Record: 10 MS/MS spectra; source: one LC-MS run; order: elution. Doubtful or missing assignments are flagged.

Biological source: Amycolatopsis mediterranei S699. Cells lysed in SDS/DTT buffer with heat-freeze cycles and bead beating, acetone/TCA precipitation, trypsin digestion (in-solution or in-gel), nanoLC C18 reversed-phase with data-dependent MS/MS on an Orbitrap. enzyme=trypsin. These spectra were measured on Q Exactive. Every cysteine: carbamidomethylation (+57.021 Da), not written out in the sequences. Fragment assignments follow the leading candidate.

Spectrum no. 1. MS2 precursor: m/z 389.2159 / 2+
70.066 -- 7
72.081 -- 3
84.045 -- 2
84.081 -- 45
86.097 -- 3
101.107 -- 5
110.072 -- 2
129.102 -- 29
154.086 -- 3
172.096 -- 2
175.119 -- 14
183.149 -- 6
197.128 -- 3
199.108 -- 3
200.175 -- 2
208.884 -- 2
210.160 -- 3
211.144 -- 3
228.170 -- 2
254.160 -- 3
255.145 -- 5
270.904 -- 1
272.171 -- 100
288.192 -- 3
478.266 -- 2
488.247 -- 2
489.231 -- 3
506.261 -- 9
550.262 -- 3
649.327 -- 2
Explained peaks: none
Suggested sequence: no confident match
Neutral mass: 776.417 Da

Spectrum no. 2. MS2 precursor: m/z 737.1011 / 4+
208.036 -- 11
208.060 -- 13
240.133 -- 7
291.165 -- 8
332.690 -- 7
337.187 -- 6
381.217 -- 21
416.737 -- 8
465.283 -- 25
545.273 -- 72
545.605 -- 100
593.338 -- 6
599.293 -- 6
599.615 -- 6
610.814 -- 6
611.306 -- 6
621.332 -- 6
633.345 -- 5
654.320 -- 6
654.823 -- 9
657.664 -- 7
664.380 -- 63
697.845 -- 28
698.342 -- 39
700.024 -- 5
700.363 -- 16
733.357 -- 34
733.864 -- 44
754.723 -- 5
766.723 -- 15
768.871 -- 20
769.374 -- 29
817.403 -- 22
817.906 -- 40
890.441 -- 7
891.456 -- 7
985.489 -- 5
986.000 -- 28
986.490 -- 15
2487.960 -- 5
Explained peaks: none
Suggested sequence: unassigned
Neutral mass: 2944.375 Da

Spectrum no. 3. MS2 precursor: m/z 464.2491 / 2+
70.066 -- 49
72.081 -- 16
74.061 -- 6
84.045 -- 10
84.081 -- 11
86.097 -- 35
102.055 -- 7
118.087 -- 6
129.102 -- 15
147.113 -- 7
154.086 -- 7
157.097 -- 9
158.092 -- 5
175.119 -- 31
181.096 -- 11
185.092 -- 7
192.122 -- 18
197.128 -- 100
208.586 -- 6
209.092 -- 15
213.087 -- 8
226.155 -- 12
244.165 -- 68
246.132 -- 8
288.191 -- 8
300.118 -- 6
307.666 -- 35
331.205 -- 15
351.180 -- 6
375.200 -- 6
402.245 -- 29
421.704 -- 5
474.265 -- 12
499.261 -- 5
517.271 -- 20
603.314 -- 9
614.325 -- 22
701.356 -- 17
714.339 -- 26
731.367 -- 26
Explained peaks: 197.13 = b2 | 70.07 = imm. P | 86.10 = imm. L/I | 175.12 = y1 | 731.37 = y7 | 714.34 = y7-NH3 | 72.08 = imm. V | 226.16 = a3 | 84.05 = imm. E-H2O | 603.31 = y5 | 102.06 = imm. E | 158.09 = y1-NH3
Suggested sequence: VPGAAIEDR [unlikely, 30%]
Neutral mass: 926.484 Da
Likely co-fragmented peptide: EPSPDAGVR (2+, m/z 464.23): 402.25 = y4 | 517.27 = y5 | 614.33 = y6 | 701.36 = y7

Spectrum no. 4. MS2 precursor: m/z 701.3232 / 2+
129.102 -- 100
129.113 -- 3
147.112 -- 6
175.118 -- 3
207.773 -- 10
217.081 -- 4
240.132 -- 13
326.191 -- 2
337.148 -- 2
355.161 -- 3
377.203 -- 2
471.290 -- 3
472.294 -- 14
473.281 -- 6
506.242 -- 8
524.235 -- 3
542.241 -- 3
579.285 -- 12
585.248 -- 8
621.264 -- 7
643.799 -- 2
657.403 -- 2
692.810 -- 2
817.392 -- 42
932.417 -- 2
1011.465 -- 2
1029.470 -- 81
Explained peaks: none
Suggested sequence: unassigned
Neutral mass: 1400.632 Da

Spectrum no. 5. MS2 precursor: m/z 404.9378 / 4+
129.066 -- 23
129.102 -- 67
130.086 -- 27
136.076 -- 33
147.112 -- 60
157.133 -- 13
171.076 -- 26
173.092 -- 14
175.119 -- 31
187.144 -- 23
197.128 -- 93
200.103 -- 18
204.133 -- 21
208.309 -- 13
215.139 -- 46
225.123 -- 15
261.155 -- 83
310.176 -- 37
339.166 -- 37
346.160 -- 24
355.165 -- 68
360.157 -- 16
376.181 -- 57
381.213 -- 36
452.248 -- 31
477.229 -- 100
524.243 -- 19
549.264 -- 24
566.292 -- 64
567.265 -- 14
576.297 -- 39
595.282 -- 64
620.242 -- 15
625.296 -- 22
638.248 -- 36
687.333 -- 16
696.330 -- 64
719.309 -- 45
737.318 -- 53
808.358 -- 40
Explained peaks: none
Suggested sequence: unidentified
Neutral mass: 1615.722 Da

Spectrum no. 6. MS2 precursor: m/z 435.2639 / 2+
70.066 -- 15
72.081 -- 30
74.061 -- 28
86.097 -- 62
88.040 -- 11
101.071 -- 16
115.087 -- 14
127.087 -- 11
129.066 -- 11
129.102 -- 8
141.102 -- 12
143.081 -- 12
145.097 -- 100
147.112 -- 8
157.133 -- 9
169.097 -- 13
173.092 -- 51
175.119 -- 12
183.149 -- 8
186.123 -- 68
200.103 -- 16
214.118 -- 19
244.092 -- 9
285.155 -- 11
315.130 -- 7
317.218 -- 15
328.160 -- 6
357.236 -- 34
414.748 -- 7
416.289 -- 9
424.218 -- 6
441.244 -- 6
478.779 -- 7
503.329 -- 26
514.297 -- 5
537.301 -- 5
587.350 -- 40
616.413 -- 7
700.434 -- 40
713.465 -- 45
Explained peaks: 186.12 = a3 | 214.12 = b3 | 70.07 = imm. P | 115.09 = a2 | 143.08 = b2 | 285.16 = b4 | 147.11 = y1 | 129.10 = y1-H2O
Suggested sequence: AAAAKPAAAK [unlikely, 30%]
Neutral mass: 868.513 Da

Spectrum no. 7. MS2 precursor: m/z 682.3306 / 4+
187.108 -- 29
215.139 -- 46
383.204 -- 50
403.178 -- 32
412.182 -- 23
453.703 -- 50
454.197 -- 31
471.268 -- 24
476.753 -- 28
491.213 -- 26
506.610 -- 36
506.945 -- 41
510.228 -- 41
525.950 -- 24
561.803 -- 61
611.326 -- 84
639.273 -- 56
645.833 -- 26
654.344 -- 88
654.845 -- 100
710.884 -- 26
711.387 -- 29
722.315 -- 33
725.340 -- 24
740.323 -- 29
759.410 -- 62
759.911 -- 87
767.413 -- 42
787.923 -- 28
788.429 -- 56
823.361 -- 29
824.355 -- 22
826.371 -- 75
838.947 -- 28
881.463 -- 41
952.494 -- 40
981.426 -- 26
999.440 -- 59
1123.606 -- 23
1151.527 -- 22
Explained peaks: none
Suggested sequence: no confident match
Neutral mass: 2725.293 Da

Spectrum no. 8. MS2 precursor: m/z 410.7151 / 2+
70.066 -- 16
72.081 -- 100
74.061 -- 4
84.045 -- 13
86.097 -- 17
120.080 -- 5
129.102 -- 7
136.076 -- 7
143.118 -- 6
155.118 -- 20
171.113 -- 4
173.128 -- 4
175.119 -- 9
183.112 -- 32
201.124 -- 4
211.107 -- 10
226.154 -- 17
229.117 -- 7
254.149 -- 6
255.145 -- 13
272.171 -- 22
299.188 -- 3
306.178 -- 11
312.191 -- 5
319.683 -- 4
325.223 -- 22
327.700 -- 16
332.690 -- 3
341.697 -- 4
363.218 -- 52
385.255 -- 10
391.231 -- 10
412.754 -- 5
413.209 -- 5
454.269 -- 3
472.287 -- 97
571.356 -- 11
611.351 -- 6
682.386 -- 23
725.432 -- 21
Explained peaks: none
Suggested sequence: no confident match
Neutral mass: 819.416 Da

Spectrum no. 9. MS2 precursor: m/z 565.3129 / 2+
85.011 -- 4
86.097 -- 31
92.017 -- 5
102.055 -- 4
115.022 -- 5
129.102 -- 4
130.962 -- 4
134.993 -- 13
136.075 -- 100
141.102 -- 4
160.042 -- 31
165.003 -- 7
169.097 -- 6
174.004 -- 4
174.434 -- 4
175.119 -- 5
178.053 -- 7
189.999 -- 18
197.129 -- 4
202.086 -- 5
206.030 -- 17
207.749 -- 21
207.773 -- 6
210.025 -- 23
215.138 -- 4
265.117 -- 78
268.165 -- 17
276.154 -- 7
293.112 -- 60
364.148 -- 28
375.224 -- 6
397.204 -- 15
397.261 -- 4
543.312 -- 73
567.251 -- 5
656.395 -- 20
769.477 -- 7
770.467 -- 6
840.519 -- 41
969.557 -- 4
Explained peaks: none
Suggested sequence: no confident match
Neutral mass: 1128.611 Da

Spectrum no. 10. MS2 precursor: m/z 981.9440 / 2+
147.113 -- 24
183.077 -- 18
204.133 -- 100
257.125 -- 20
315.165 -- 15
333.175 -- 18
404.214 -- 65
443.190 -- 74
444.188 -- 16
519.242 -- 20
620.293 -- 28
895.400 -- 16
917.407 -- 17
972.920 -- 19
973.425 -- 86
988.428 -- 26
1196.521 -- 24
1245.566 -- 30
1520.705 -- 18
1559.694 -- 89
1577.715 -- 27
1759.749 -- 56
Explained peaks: none
Suggested sequence: not identified
Neutral mass: 1961.873 Da